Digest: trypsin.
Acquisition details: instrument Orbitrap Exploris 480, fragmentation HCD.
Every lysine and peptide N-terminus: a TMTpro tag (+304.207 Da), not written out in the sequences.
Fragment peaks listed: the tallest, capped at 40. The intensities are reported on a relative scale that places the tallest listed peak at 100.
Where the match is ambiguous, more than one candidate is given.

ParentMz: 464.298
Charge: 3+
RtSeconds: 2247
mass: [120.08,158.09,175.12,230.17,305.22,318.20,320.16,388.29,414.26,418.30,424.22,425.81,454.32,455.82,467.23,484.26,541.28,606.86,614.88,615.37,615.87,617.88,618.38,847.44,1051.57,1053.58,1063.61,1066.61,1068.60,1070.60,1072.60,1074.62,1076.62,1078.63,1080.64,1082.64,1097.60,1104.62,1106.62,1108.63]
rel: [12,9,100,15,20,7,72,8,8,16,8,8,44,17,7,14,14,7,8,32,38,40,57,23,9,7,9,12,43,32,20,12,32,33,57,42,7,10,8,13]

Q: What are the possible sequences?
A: LKGPPDR, probability 0.95

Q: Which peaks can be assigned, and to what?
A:
175.12: y(1)
484.26: y(4)
541.28: y(5)
418.30: b(1)
425.81: b(2)++
454.32: b(3)++
158.09: y(1)-NH3
467.23: y(4)-NH3
305.22: whole tag

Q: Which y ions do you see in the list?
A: y1, y4 and y5.

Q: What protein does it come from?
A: Plexin-D1 (Plxnd1, Q3UH93), residues 830 to 836.

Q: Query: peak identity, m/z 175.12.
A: m/z 175.12, ion y(1), the last residue (R), charge 1+.